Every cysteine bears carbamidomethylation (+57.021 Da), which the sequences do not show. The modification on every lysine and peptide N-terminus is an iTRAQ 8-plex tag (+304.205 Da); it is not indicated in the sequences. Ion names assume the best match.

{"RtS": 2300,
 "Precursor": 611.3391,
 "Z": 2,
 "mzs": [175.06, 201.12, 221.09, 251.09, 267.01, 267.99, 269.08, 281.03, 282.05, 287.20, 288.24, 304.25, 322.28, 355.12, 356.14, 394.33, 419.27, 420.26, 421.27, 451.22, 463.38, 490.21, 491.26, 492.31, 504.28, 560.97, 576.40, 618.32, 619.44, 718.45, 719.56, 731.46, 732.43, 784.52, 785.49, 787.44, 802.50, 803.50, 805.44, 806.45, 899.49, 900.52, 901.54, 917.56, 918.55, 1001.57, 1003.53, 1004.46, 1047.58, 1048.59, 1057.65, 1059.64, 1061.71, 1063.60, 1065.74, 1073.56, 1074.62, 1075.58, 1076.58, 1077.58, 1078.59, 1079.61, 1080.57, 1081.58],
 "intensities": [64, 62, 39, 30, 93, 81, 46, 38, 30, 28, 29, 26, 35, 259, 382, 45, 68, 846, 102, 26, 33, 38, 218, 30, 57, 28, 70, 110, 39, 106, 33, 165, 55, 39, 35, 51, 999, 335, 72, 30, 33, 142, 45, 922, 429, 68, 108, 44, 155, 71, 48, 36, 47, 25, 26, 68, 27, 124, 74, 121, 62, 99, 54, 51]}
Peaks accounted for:
175.06,y1
287.20,y2-NH3
304.25,y2
420.26,b1
421.27,b1 isotope
463.38,a2
491.26,b2
492.31,b2 isotope
504.28,y4
576.40,a3
618.32,y5
619.44,y5 isotope
718.45,b4
719.56,b4 isotope
731.46,y6
732.43,y6 isotope
784.52,y7-H2O
787.44,b5-H2O
802.50,y7
803.50,y7 isotope
805.44,b5
806.45,b5 isotope
900.52,b6-H2O
1047.58,b7
1048.59,b7 isotope
Possible sequences:
- DAINSLER | almost certain
Molecular formula: C44[13C]7H88N15[15N]O18 | Calculated monoisotopic mass: 1220.6668 Da | Mass error: -2.6 ppm | Matched intensity: 50% | Backbone bonds with an ion: 7 of 7 | Protein: Lysine-specific demethylase 5B (Kdm5b, A0A0G2K3N6) | Position in protein: 1401-1408 | Measured neutral mass: 1220.664 Da | Residues the ladder does not order: none

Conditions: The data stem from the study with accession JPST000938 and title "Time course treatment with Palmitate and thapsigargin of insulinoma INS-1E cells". Biological source: Rattus rattus. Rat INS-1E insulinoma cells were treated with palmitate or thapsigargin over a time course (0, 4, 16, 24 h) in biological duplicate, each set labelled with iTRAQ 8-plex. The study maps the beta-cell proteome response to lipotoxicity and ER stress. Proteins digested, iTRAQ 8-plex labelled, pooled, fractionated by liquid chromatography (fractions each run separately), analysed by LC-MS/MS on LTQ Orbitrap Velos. Recorded for this sample: material: INS-1E insulinoma cells; strain: INS-1E. Enzymatic digestion was performed using trypsin. Fragmentation by CID; spectra measured on LTQ Orbitrap Velos. The fragment scans are low resolution (about ±0.5 m/z).